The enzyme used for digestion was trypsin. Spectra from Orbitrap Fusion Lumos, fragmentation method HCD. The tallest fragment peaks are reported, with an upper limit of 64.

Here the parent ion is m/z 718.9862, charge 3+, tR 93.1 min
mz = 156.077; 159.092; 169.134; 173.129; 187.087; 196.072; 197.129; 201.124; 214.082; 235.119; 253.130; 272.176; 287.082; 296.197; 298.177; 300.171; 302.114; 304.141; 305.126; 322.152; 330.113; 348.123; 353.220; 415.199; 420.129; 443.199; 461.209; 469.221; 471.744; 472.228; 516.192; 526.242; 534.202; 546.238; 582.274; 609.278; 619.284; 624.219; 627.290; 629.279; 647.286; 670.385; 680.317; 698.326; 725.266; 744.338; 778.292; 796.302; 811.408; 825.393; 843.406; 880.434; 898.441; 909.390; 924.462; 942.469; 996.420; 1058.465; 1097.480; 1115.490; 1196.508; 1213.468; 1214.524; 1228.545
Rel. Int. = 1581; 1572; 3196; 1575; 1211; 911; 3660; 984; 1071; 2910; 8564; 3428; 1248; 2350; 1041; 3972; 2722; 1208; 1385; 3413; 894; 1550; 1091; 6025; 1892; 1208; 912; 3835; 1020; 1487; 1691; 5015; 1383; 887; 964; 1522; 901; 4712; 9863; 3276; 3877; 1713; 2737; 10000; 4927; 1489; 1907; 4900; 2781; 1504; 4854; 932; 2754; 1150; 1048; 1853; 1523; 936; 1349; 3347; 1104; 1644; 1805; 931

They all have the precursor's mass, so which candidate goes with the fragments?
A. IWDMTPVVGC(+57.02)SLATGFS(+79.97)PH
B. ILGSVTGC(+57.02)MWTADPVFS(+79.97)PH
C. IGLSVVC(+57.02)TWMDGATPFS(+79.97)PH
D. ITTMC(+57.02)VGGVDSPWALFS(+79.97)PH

Option A, IWDMTPVVGC(+57.02)SLATGFS(+79.97)PH. For the b and y ions, the match counts are 16 for A, 3 for B, 3 for C and 3 for D.

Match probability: 0.99
Marked peaks: [(156.08, "y1"), (159.09, "W immonium"), (169.13, "internal-PV-CO"), (173.13, "internal-SL-CO"), (197.13, "internal-PV"), (201.12, "internal-SL"), (235.12, "y2-H2O"), (253.13, "y2"), (272.18, "a2"), (296.20, "internal-PVV"), (298.18, "internal-TPV"), (300.17, "b2"), (302.11, "internal-WD"), (322.15, "y3-H3PO4"), (330.11, "internal-DMT-H2O"), (348.12, "internal-DMT"), (353.22, "internal-PVVG"), (415.20, "b3"), (420.13, "y3"), (469.22, "y4-H3PO4"), (526.24, "y5-H3PO4"), (534.20, "internal-WDMT"), (546.24, "b4"), (624.22, "y5"), (627.29, "y6-H3PO4"), (629.28, "b5-H2O"), (647.29, "b5"), (698.33, "y7-H3PO4"), (725.27, "y6"), (744.34, "b6"), (778.29, "y7-H2O"), (796.30, "y7"), (811.41, "y8-H3PO4"), (825.39, "b7-H2O"), (843.41, "b7"), (898.44, "y9-H3PO4"), (909.39, "y8"), (924.46, "b8-H2O"), (942.47, "b8"), (996.42, "y9"), (1058.47, "y10-H3PO4"), (1115.49, "y11-H3PO4"), (1213.47, "y11"), (1228.55, "b11-H2O")]